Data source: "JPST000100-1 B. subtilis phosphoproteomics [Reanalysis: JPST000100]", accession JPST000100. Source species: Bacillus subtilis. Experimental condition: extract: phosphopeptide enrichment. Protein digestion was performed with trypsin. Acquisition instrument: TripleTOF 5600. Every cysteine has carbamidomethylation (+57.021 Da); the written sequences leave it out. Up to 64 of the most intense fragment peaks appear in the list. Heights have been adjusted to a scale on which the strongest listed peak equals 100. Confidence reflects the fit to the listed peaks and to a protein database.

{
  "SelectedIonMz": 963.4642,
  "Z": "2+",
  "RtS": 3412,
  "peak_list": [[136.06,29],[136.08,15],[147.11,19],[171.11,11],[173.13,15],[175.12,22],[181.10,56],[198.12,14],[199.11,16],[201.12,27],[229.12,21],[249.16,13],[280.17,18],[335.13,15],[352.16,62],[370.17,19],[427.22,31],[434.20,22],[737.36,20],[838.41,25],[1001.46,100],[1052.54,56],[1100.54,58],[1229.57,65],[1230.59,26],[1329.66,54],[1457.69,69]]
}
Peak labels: y9 = 1001.46 | y13 = 1457.69 | y11 = 1229.57 | b4-H2O = 352.16 | y10 = 1100.54 | internal-PT-H2O = 181.10 | internal-PTVE = 427.22 | internal-TV = 201.12 | y8 = 838.41 | y1 = 175.12 | internal-VE = 229.12 | y7 = 737.36 | b4 = 370.17 | internal-PT = 199.11 | immonium Y = 136.08 | internal-TV-CO = 173.13 | internal-PT-CO = 171.11
First choice: GNPTVEVEVYTETGAFGR
Confidence in the match: probable, 90%
Modified residues: none | Chemical formula: C84H128N22O30 | Explained intensity: 70% | Bonds covered: 8 of 17 | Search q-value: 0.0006 | Protein's organism: Bacillus subtilis | Precursor neutral mass: 1924.914 Da